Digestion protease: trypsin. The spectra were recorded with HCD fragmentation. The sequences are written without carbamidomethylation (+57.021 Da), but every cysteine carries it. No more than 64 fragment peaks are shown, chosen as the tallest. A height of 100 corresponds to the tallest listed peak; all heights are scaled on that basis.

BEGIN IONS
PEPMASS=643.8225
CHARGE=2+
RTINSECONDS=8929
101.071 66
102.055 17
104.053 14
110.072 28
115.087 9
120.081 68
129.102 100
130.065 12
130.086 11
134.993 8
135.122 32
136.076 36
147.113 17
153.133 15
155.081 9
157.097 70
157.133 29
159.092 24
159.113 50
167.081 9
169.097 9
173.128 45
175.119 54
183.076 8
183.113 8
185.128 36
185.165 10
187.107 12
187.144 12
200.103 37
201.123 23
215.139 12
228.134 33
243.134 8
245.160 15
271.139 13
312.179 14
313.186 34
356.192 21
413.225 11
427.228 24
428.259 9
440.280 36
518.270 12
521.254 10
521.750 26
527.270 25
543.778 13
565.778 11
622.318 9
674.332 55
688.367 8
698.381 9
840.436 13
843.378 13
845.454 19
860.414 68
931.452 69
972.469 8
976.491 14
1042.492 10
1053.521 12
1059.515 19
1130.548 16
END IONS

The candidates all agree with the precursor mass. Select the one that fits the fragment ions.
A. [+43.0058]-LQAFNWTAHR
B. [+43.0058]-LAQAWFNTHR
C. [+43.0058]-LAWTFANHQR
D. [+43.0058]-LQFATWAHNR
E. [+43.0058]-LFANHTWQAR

The answer is B. The number of matched b and y ions is 7 for A, 14 for B, 6 for C, 4 for D and 5 for E.

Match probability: 99%
Peaks accounted for: 175.119 y1, 312.179 y2, 413.225 y3, 527.270 y4, 674.332 y5, 860.414 y6, 931.452 y7, 1059.515 y8, 1130.548 y9, 565.778 y9(2+), 157.097 b1, 228.134 b2, 356.192 b3, 427.228 b4, 1042.492 y8-NH3, 521.254 y8-H2O(2+), 521.750 y8-NH3(2+), 129.102 a1, 200.103 int(AQ), 271.139 int(AQA), 101.071 Q immonium, 110.072 H immonium, 120.081 F immonium, 159.092 W immonium